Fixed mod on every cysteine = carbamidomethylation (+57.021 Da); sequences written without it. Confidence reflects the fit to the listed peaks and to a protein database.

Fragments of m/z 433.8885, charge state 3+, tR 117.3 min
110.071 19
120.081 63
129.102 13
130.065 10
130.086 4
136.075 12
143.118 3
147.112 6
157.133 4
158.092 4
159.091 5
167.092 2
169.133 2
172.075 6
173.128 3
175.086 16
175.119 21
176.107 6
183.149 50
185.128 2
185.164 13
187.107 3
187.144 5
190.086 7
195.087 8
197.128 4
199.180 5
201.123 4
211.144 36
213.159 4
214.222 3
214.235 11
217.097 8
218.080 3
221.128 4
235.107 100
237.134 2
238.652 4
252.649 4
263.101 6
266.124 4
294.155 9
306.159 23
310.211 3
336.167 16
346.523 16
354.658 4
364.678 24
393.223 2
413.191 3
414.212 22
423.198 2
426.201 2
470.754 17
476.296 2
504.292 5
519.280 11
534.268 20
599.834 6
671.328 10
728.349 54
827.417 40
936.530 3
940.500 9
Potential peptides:
#1 DFPLVGHVEMR [confident]
Theoretical neutral mass: 1298.6441 Da | Precursor mass error: -0.4 ppm | Share of listed intensity explained: 77% | Bond coverage: 8 of 10 | Residues the ladder does not order: D1-F2, V8-E9
Peak annotations:
235.107  a2
120.081  Imm-F
728.349  y6
183.149  int PL-CO
827.417  y7
211.144  int PL
364.678  y6 2+
306.159  y2
414.212  y7 2+
175.119  y1
534.268  y4
110.071  Imm-H
470.754  y8 2+
336.167  y5 2+
346.523  y9 3+
185.164  int LV-CO
519.280  y9 2+
671.328  y5
940.500  y8
294.155  int VGH
195.087  int GH
263.101  b2
504.292  int PLVGH
213.159  int LV
158.092  y1-NH3
310.211  int PLV
167.092  int GH-CO
423.198  int GHVE
237.134  int HV
393.223  int VGHV

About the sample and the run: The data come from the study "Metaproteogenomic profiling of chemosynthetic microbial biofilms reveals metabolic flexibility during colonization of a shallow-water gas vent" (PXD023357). The protease here was trypsin.